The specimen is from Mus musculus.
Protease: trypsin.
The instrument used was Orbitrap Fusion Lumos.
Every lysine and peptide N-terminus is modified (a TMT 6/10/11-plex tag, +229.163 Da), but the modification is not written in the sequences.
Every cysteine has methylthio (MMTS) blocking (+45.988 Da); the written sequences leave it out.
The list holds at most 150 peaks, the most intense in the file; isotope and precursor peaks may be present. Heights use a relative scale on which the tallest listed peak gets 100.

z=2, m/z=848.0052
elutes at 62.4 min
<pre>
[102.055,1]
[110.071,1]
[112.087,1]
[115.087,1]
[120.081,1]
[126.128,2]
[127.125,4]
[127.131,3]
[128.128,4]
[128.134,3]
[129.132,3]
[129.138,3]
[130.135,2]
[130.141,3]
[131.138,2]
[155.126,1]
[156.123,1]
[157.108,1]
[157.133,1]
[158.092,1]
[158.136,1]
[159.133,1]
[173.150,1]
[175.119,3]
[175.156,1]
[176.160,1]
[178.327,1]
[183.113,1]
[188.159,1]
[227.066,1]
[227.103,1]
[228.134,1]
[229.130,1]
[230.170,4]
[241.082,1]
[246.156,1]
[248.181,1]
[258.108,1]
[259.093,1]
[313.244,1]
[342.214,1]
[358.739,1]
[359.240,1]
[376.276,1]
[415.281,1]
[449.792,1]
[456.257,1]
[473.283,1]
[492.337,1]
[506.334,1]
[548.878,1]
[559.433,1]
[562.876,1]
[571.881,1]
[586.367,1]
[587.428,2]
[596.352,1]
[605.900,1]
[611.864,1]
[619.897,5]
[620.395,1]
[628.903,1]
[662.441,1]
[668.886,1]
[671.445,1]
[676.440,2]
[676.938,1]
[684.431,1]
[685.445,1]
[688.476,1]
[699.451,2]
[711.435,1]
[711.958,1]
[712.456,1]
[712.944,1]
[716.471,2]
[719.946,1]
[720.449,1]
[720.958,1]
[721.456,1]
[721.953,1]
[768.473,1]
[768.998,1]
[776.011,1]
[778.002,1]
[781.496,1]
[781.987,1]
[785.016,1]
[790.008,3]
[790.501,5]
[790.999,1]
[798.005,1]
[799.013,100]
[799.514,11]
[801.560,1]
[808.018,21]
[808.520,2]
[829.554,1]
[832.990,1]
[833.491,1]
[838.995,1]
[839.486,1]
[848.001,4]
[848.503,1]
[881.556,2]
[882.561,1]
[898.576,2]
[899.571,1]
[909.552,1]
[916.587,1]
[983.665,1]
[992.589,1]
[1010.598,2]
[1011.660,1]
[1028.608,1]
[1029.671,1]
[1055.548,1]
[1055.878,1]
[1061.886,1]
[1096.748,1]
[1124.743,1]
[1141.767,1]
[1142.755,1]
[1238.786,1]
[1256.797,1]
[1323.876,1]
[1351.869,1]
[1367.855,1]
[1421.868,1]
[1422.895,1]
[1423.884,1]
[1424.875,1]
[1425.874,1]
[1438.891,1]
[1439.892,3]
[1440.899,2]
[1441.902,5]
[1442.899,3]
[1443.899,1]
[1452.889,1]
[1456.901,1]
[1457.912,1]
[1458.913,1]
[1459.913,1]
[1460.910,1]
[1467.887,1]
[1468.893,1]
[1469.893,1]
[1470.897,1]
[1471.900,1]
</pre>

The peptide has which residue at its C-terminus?
That is arginine (R).

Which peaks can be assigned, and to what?
175.119 = y1 +R; 246.156 = y2 +A; 359.240 = y3 +I; 473.283 = y4 +N; 586.367 = y5 +L; 699.451 = y6 +I; 587.428 = b1 +K; 716.471 = b2 +E; 829.554 = b3 +I; 611.864 = b6^2+ +S(ph)IL; 668.886 = b7^2+ +N; 157.108 = y1-H2O; 158.092 = y1-NH3; 229.130 = y2-NH3; 342.214 = y3-NH3; 456.257 = y4-NH3; 768.473 = y7-H3PO4; 881.556 = y8-H3PO4; 1010.598 = y9-H3PO4; 898.576 = b4-H3PO4; 1011.660 = b5-H3PO4; 506.334 = b5-H3PO4^2+; 1124.743 = b6-H3PO4; 562.876 = b6-H3PO4^2+; 1238.786 = b7-H3PO4; 619.897 = b7-H3PO4^2+; 1351.869 = b8-H3PO4; 676.440 = b8-H3PO4^2+; 1422.895 = b9-H3PO4; 711.958 = b9-H3PO4^2+; 559.433 = a1; 688.476 = a2; 801.560 = a3; 799.013 = precursor-H3PO4^2+; 838.995 = precursor-H2O^2+; 839.486 = precursor-NH3^2+; 848.001 = precursor^2+; 228.134 = int LN; 102.055 = E immonium; 112.087 = R-NH3 immonium; 230.170 = tag ion; 126.128 = tag reporter; 127.125 = tag reporter; 127.131 = tag reporter; 128.128 = tag reporter; 128.134 = tag reporter; 129.132 = tag reporter; 129.138 = tag reporter; 130.135 = tag reporter; 130.141 = tag reporter; 131.138 = tag reporter; 620.395 = b7-H3PO4^2+ isotope; 676.938 = b8-H3PO4^2+ isotope; 712.456 = b9-H3PO4^2+ isotope; 799.514 = precursor-H3PO4^2+ isotope; 848.503 = precursor^2+ isotope; 882.561 = y8-H3PO4 isotope; 899.571 = b4-H3PO4 isotope

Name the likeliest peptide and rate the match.
KEIS(ph)ILNIAR
Confidence: secure
Alternative assignments: none found

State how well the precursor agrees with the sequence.
Referenced to the computed m/z of 848.0022, the error is +3.6 ppm.

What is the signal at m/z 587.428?
Ion b1 is the peak at m/z 587.428: the first residue (K), charge 1+.

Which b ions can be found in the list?
b1, b2, b3, b6 and b7.

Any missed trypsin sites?
The count is 1, after K1.